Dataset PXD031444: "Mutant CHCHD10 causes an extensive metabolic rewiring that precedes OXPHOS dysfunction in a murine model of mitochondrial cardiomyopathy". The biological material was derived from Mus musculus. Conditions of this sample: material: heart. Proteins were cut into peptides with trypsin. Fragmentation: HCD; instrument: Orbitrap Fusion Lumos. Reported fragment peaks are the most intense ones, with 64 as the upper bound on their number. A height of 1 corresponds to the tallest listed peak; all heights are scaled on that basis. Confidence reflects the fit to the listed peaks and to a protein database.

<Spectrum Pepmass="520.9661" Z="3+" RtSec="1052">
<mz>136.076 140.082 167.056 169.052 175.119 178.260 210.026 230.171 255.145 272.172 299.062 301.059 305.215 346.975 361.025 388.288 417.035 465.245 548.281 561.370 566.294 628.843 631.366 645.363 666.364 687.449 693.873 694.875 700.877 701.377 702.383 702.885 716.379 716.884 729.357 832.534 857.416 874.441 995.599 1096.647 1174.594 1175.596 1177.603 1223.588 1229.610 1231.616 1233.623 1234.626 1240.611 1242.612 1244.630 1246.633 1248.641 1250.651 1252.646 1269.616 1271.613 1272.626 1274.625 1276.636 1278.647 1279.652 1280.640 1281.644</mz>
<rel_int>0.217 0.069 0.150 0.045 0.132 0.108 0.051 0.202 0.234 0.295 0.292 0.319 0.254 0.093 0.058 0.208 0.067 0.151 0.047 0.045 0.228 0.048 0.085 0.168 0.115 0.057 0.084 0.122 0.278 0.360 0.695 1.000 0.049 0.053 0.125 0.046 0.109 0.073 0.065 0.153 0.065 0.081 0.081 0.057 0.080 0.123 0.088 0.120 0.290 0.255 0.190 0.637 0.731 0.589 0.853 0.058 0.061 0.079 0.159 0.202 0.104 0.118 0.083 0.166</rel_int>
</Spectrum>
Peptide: [TMTpro]-C[Carbamidomethyl]TYQK[TMTpro]PR
Confidence in the match: 99%
Mods: a TMTpro tag on the N-terminus, carbamidomethylation on C1 and a TMTpro tag on K5 | Error: +1.6 ppm | Bonds covered: 6 of 6 | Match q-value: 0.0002 | From protein: Laminin subunit alpha-2 (Lama2, Q60675) | Position in protein: 2706-2712 | Residues the ladder does not order: none
Ions assigned: y2+ 272.172 | whole tag 305.215 | y2-NH3+ 255.145 | b2+ 566.294 | imm(Y) 136.076 | b5++ 645.363 | y6+ 1096.647 | b1+ 465.245 | y1+ 175.119 | b3+ 729.357 | b4+ 857.416 | y5+ 995.599 | y3-NH3+ 687.449 | b2-H2O+ 548.281 | y4+ 832.534